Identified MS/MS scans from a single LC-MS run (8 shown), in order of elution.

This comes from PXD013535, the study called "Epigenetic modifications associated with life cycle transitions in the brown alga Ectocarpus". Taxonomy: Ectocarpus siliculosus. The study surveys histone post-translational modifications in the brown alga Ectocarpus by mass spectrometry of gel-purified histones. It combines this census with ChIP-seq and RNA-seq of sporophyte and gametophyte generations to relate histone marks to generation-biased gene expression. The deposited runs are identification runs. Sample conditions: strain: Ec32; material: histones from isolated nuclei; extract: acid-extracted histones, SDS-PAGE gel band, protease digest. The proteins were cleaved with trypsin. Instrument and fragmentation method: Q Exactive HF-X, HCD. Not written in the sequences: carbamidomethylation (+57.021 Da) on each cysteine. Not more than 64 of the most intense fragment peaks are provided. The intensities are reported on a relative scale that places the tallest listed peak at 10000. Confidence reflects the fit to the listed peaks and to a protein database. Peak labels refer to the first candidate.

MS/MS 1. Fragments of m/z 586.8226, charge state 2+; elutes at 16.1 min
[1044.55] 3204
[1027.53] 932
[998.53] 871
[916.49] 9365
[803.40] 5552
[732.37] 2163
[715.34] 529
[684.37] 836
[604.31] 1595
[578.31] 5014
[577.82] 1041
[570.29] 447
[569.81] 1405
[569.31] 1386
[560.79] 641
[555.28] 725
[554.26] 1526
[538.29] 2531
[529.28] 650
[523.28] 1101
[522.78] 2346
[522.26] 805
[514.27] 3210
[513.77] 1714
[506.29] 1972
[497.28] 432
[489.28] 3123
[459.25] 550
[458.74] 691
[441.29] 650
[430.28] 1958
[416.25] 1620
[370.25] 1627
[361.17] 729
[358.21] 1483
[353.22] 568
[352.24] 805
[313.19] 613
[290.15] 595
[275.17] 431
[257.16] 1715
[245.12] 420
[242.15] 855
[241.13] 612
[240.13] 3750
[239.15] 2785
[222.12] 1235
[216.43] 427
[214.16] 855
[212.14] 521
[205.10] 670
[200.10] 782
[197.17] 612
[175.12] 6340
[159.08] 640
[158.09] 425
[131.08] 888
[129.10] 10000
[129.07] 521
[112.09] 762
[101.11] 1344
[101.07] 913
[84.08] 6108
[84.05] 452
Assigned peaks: 84.05 imm. Q-NH3, 84.08 imm. K-NH3, 101.07 imm. Q, 101.11 a1, 112.09 imm. R-NH3, 158.09 y1-NH3, 175.12 y1, 200.10 AQ internal, 214.16 QL-CO internal, 239.15 b2-H2O, 240.13 b2-NH3, 242.15 QL internal, 257.16 b2, 290.15 y2, 313.19 QLA internal, 352.24 b3-H2O, 353.22 b3-NH3, 370.25 b3, 458.74 y8++, 489.28 y4, 513.77 y9-H2O++, 514.27 y9-NH3++, 522.78 y9++, 577.82 precursor-H2O++, 578.31 precursor-NH3++, 604.31 y5, 684.37 b6, 715.34 y6-NH3, 732.37 y6, 803.40 y7, 916.49 y8, 998.53 b9, 1027.53 y9-NH3, 1044.55 y9
Assignment: KQLAQDAKDR
Confidence in the match: 99%
Intensity explained: 66%
Backbone bonds with an ion: 8 of 9

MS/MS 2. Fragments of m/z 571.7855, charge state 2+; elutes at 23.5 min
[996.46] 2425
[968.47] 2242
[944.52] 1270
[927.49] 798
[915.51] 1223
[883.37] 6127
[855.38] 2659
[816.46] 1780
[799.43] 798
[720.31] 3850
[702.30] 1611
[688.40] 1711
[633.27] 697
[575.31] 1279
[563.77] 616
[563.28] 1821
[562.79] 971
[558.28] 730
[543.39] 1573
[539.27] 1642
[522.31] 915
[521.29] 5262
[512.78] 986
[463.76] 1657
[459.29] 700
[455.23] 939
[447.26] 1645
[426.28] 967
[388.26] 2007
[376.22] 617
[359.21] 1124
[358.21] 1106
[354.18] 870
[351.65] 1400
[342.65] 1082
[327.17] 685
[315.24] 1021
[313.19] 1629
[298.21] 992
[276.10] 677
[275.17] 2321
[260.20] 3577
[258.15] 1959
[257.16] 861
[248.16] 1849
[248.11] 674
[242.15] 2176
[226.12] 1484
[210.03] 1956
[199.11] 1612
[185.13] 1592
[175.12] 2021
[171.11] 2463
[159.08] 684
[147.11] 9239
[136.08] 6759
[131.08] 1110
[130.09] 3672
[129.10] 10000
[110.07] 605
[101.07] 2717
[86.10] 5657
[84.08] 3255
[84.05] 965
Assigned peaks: 84.08 imm. K-NH3, 86.10 imm. L/I, 129.10 y1-H2O, 130.09 y1-NH3, 136.08 imm. Y, 147.11 y1, 260.20 y2, 351.65 b7-H2O++, 633.27 b6, 702.30 b7-H2O, 720.31 b7, 855.38 a8, 883.37 b8, 968.47 a9, 996.46 b9
Assignment: RCSAASSYLK
Confidence in the match: 90%
Intensity explained: 48%
Backbone bonds with an ion: 4 of 9
Looks chimeric with: TPQQLQAQTK [z=2] - 199.11 b2, 248.16 y2, 327.17 b3, 376.22 y3, 447.26 y4, 455.23 b4, 575.31 y5, 688.40 y6, 816.46 y7, 944.52 y8

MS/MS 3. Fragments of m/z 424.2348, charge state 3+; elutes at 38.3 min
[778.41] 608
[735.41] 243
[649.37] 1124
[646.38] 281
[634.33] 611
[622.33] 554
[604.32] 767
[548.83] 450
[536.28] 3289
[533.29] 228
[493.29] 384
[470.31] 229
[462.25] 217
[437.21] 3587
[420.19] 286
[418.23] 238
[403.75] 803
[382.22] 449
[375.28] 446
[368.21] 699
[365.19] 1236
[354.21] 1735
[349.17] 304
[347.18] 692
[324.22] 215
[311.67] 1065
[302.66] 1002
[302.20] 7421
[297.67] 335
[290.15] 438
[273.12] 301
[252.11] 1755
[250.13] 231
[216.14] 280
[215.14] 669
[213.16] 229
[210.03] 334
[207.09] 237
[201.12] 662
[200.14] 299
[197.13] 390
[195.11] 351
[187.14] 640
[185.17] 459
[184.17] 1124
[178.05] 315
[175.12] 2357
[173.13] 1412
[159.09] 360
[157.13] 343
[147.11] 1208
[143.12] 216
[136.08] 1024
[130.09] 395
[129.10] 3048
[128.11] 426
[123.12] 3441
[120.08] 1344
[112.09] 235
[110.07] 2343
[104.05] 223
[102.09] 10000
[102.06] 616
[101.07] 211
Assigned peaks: 102.06 imm. E, 110.07 imm. H, 112.09 imm. R-NH3, 120.08 imm. F, 175.12 y1, 252.11 b2, 273.12 y2-NH3, 290.15 y2, 302.66 b5-H2O++, 311.67 b5++, 347.18 b3-H2O, 365.19 b3, 368.21 b6++, 418.23 precursor-H2O+++, 420.19 y3-NH3, 437.21 y3, 493.29 b4, 536.28 y4, 604.32 b5-H2O, 622.33 b5, 649.37 y5, 735.41 b6, 778.41 y6
Assignment: HNIKEIVFDR
Confidence in the match: 99%
Intensity explained: 37%
Backbone bonds with an ion: 8 of 9

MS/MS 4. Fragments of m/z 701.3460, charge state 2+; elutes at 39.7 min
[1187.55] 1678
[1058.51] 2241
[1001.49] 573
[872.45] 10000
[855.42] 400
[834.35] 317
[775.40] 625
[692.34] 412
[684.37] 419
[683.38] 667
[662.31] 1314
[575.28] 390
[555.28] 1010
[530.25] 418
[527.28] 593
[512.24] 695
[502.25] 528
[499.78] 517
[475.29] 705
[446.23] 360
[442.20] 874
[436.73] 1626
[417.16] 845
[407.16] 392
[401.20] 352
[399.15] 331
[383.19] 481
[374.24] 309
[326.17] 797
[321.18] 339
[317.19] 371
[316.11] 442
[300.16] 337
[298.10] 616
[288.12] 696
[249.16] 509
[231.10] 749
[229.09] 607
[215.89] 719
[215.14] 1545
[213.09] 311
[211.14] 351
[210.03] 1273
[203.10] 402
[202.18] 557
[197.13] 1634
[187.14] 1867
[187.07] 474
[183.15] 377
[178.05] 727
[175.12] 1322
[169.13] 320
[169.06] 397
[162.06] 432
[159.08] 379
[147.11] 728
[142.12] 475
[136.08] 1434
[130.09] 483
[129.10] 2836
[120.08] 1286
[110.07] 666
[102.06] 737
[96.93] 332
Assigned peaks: 102.06 imm. E, 159.08 EG-CO internal, 169.06 EG-H2O internal, 175.12 y1, 183.15 PL-CO internal, 187.07 EG internal, 187.14 a2, 197.13 b2-H2O, 203.10 TE-CO internal, 211.14 PL internal, 213.09 TE-H2O internal, 215.14 b2, 231.10 TE internal, 288.12 TEG internal, 298.10 EGE-H2O internal, 316.11 EGE internal, 317.19 y3, 326.17 b3-H2O, 383.19 b4-H2O, 401.20 b4, 417.16 TEGE internal, 436.73 y8++, 446.23 y4, 502.25 a5, 512.24 b5-H2O, 530.25 b5, 575.28 y5, 662.31 y6, 692.34 precursor-H2O++, 775.40 y7, 855.42 y8-NH3, 872.45 y8, 1001.49 y9, 1058.51 y10, 1187.55 y11
Assignment: LTEGEPLSEEAAR
Confidence in the match: 99%
Intensity explained: 64%
Backbone bonds with an ion: 10 of 12

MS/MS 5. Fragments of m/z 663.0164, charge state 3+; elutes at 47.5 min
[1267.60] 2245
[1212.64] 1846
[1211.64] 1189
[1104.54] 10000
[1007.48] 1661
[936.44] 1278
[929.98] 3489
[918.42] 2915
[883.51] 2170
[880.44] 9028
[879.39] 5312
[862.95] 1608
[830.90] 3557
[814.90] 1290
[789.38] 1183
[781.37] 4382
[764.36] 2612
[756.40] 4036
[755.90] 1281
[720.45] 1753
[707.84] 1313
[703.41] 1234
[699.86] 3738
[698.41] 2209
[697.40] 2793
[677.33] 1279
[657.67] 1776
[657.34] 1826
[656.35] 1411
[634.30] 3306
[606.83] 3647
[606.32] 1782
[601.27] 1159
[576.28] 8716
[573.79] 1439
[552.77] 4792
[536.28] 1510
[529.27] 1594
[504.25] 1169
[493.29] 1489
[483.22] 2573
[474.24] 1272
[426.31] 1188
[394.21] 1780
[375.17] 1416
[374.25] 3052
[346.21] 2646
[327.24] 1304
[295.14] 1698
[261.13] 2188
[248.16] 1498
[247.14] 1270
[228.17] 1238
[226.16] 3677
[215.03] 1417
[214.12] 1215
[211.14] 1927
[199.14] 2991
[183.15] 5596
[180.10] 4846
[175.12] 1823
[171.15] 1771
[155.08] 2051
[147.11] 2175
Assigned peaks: 155.08 PG internal, 171.15 VV-CO internal, 199.14 VV internal, 211.14 b2-NH3, 226.16 PK internal, 228.17 b2, 247.14 VF internal, 295.14 FF internal, 327.24 b3, 346.21 VVF internal, 394.21 VFF internal, 426.31 b4, 504.25 y9++, 552.77 y10++, 576.28 y5, 634.30 y11++, 657.34 precursor-NH3+++, 677.33 y6, 703.41 b6-NH3, 707.84 y12++, 720.45 b6, 764.36 y7, 781.37 y13++, 830.90 y14++, 879.39 y8, 880.44 y15++, 883.51 b7, 929.98 y16++, 1007.48 y9, 1104.54 y10, 1267.60 y11
Assignment: KVVVFFYPKDSTPGCTK[+14.0157]
Confidence in the match: 99%
Intensity explained: 57%
Backbone bonds with an ion: 12 of 16

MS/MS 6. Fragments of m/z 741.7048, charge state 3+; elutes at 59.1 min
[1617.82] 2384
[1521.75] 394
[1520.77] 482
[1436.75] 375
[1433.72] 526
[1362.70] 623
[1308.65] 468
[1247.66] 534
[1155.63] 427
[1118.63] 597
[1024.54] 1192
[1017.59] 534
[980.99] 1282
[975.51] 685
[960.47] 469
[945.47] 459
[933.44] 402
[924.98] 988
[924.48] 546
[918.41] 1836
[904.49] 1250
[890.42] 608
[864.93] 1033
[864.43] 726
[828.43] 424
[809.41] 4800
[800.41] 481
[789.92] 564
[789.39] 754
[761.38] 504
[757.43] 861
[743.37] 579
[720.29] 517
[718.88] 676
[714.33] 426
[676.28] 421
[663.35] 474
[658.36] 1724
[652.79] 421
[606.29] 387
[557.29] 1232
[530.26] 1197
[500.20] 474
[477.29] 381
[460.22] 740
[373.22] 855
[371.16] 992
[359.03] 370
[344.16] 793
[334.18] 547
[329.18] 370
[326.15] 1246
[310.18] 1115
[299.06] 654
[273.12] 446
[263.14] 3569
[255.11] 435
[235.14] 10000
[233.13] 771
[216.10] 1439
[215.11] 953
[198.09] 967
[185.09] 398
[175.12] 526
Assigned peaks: 185.09 PS internal, 198.09 SQ-H2O internal, 216.10 SQ internal, 235.14 a2, 255.11 GSQ-H2O internal, 263.14 b2, 273.12 GSQ internal, 310.18 y2, 334.18 b3, 344.16 AGSQ internal, 371.16 PSAD internal, 460.22 b5-H2O, 500.20 PSADE internal, 530.26 y4, 606.29 b6, 658.36 y5, 757.43 y6, 800.41 y14-H2O++, 809.41 y14++, 864.43 y15-H2O++, 864.93 y15-NH3++, 904.49 y7, 945.47 y17++, 980.99 y18++, 1017.59 y8, 1118.63 y9, 1247.66 y10, 1362.70 y11, 1433.72 y12, 1520.77 y13, 1617.82 y14
Assignment: YVAGSQPSADETLFVKGYKY
Confidence in the match: 99%
Intensity explained: 66%
Backbone bonds with an ion: 14 of 19

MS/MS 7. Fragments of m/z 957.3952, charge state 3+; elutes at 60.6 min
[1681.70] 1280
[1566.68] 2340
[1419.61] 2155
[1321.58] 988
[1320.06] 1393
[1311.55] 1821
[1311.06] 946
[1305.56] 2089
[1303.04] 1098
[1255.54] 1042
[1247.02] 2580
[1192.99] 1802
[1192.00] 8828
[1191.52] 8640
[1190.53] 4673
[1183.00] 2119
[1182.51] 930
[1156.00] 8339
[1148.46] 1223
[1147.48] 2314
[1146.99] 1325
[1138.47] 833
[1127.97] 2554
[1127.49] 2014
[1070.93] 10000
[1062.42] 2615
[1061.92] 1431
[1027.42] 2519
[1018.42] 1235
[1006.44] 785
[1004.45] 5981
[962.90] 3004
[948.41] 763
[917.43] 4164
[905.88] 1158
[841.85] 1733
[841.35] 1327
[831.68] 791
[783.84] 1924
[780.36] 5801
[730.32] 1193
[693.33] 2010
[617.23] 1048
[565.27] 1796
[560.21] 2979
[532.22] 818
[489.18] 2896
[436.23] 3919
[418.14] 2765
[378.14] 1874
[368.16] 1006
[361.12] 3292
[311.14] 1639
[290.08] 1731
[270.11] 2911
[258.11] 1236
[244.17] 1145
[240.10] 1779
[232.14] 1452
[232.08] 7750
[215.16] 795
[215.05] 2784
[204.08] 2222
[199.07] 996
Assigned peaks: 204.08 a2, 232.08 b2, 232.14 y2, 290.08 CE internal, 361.12 b3, 418.14 CEQ internal, 436.23 y4, 489.18 b4, 532.22 a5, 560.21 b5, 565.27 y5, 617.23 b6, 693.33 y6, 730.32 b7, 780.36 y7, 783.84 y13++, 841.35 y14++, 841.85 y14++ isotope, 905.88 y15++, 917.43 y8, 962.90 y16++, 1004.45 y9, 1018.42 y17-H2O++, 1027.42 y17++, 1061.92 y18-H2O++, 1062.42 y18-NH3++, 1070.93 y18++, 1127.49 y19++, 1146.99 y20-H2O++, 1147.48 y20-NH3++, 1156.00 y20++, 1182.51 y21-H2O++, 1183.00 y21-NH3++, 1190.53 y10, 1191.52 y21++, 1247.02 y22-NH3++, 1255.54 y22++, 1305.56 y11, 1311.06 y23-H2O++, 1311.55 y23-NH3++, 1320.06 y23++, 1419.61 y12, 1566.68 y13, 1681.70 y14
Assignment: ACEQAGLSENEDFNDWSHSQEGFGR
Confidence in the match: 99%
Intensity explained: 78%
Backbone bonds with an ion: 21 of 24

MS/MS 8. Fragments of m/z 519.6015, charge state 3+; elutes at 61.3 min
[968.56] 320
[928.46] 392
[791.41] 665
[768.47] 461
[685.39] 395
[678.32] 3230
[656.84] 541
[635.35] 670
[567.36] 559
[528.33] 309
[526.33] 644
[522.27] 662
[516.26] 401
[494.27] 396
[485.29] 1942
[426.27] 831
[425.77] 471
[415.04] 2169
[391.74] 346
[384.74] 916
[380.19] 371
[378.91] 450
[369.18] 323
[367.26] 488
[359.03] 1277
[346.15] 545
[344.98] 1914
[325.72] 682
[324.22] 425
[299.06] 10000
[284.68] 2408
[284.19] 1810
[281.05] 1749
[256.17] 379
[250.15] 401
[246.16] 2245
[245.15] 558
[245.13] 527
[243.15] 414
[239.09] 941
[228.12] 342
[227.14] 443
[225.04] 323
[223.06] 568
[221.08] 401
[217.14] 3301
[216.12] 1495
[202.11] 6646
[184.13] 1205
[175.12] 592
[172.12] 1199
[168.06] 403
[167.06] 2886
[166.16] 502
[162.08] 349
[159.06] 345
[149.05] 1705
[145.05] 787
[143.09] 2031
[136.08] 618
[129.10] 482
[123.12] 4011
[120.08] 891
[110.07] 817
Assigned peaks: 110.07 imm. H, 136.08 imm. Y, 175.12 y1, 217.14 a2, 245.13 b2, 246.16 y2, 656.84 y12++, 678.32 y6, 791.41 y7, 928.46 y8
Assignment: MLAALEHLPGYDAR
Confidence in the match: 90%
Intensity explained: 17%
Backbone bonds with an ion: 6 of 13